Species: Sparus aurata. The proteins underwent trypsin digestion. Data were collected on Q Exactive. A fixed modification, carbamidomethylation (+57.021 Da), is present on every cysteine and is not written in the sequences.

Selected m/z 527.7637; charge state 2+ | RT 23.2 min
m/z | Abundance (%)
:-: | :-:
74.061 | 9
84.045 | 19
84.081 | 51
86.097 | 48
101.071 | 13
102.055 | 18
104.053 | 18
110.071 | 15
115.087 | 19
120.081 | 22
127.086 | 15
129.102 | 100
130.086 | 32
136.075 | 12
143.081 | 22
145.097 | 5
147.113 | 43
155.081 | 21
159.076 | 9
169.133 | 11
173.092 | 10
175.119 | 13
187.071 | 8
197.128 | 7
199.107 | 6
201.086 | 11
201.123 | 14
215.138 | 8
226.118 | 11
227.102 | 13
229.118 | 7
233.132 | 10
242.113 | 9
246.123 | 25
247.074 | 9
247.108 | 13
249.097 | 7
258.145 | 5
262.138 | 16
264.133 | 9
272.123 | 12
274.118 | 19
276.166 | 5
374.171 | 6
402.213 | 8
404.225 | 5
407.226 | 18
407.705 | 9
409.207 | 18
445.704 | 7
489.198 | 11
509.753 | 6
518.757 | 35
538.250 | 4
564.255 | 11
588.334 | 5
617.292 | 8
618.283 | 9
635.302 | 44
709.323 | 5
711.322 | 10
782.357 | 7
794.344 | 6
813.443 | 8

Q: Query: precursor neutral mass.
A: The calculation (m/z − 1.00728) × 2 returns 1053.513 Da.

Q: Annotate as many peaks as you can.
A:
y1 147.113
y2 262.138
y3 409.207
y4 538.250
y5 635.302
y1-H2O 129.102
y1-NH3 130.086
y5-H2O 617.292
b2-H2O 274.118
b3-H2O 402.213
b7-H2O²⁺ 445.704
a1 101.071
a2 264.133
prec-H2O²⁺ 518.757
int(PEF) 374.171
int(PEFD) 489.198
immonium E-H2O 84.045
immonium K-NH3 84.081
immonium E 102.055
immonium F 120.081
immonium Y 136.075

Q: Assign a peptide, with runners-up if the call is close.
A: QYKPEFDK
P(correct): 99%
Likely co-fragmented peptide: AAEAFCQTR/2 at m/z 527.24, with b2 143.081, y1 175.119, b3 272.123, y2 276.166, y3 404.225, y4 564.255, y5 711.322, y6 782.357